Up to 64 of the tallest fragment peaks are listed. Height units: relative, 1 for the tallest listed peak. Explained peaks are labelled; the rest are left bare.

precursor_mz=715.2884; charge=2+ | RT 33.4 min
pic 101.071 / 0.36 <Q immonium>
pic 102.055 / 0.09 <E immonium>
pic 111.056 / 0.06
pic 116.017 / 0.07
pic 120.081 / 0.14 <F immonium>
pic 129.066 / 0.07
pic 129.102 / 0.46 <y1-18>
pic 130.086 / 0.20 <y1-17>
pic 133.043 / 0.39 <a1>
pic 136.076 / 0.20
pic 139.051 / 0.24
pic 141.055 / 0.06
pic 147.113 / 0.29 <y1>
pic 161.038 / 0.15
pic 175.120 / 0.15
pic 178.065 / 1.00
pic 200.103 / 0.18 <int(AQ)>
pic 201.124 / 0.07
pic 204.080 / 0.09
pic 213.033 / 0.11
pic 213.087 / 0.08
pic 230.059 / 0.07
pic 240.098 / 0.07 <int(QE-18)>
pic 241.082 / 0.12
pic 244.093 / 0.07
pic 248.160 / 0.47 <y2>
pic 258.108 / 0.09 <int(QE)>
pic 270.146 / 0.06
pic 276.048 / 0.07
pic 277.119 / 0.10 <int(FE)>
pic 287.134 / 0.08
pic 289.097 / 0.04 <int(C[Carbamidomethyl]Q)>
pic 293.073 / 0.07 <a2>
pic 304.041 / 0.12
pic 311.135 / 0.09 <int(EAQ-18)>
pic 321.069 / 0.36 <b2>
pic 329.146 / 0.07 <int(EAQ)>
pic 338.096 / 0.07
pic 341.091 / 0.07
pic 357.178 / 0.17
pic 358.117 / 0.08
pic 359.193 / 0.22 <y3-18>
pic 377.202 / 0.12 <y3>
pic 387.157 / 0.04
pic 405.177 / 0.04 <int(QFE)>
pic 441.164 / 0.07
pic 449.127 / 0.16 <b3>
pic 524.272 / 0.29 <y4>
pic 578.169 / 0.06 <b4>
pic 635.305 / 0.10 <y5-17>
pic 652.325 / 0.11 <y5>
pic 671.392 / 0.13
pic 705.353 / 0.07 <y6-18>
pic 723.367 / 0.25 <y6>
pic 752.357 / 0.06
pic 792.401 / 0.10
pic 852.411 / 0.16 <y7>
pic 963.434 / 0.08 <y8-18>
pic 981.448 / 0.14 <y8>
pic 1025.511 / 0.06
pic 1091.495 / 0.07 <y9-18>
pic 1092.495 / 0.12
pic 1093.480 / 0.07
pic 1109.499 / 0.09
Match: C[Carbamidomethyl]C[Carbamidomethyl]QEEAQFETK (confidence 0.99)
Modified residues: carbamidomethylation on C1 and carbamidomethylation on C2
Molecular formula: C57H88N16O23S2
Error: -1.9 ppm
Share of listed intensity explained: 57%
Backbone bonds with an ion: 9 of 10
Protein match: Selenoprotein F (SELENOF, O60613)
Residues: 73-83
Organism: Homo sapiens
Precursor neutral mass: 1428.562 Da
Residues whose order the peaks leave open: none

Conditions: The specimen is from Homo sapiens. Fragmented using HCD.